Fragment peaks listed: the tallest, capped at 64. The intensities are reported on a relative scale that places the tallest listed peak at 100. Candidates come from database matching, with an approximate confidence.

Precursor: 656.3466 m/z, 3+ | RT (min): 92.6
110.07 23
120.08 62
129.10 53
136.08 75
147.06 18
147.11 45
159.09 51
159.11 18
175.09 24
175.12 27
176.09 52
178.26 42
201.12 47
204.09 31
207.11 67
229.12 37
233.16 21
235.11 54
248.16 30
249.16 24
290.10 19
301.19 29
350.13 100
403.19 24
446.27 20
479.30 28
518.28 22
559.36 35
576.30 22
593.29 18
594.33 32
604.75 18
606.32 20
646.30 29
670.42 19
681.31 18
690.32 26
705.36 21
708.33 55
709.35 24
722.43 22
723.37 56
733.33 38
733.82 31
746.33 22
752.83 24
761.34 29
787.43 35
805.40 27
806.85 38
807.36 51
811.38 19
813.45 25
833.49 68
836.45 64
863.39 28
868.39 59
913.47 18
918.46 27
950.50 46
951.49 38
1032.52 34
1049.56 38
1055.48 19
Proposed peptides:
1) IDHNLDPLNVLEN(deam)GFKK - very strong, 98%
Modified residues: deamidation on N13
Formula: C88H139N23O28
Calculated monoisotopic mass: 1966.0160 Da
Error: +1.0 ppm
Explained intensity: 31%
Bonds covered: 10 of 16
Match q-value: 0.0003
Observed mass: 1966.018 Da
What each peak is:
- H immonium, 110.07
- F immonium, 120.08
- y1-H2O, 129.10
- y1, 147.11
- a2, 201.12
- b2, 229.12
- b7++, 403.19
- y4, 479.30
- y5, 594.33
- b6-H2O, 690.32
- y6-H2O, 705.36
- b6, 708.33
- y6, 723.37
- b7, 805.40
- y7, 836.45
- b8, 918.46
- b9, 1032.52
- y9, 1049.56

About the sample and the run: Recorded for this sample: organism: Saccharomyces cerevisiae. The digestion used trypsin. Fragmentation = HCD.